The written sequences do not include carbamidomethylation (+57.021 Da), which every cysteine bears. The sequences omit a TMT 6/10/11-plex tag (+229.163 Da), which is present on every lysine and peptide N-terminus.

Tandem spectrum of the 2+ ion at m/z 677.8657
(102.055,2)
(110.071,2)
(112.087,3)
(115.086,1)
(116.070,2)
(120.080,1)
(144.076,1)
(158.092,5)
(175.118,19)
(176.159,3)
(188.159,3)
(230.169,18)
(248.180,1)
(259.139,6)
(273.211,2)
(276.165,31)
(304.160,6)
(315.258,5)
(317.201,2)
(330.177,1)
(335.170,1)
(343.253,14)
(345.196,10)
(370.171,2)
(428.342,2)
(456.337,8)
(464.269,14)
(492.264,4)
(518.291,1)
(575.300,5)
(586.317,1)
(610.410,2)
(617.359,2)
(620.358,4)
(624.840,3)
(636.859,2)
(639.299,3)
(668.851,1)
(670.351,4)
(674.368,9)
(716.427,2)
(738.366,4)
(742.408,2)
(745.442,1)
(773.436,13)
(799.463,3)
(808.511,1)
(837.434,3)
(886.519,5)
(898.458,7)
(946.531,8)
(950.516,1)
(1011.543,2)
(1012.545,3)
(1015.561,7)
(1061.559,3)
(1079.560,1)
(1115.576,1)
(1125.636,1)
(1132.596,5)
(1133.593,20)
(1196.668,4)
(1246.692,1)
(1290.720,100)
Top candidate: DFM[Oxidation]VVIETR 0.99
Modifications: oxidation on M3; Molecular formula: C57[13C]4H100N13[15N]O18S; Monoisotopic mass: 1353.7165 Da; Mass error: +0.2 ppm; Cleavages seen: 8 of 8; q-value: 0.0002; Precursor neutral mass: 1353.717 Da; Stretches of unproven order: none
Assignments:
- Imm-E, 102.055
- Imm-R-17, 112.087
- Imm-F, 120.080
- y1-17, 158.092
- y1, 175.118
- tag ion, 230.169
- y2-17, 259.139
- y2, 276.165
- a1, 317.201
- b1, 345.196
- a2, 464.269
- b2, 492.264
- y4, 518.291
- b3-64, 575.300
- y5, 617.359
- b3, 639.299
- b4-64, 674.368
- y6, 716.427
- b4, 738.366
- b5-64, 773.436
- y7-64, 799.463
- b5, 837.434
- b6-64, 886.519
- y8-64, 946.531
- b6, 950.516
- b7-64, 1015.561
- b7-18, 1061.559
- b7, 1079.560

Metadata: Species of origin: Nematostella vectensis. Recorded for this sample: material: decellularized mesoglea (extracellular matrix). Protease used: trypsin. Instrument | Q Exactive.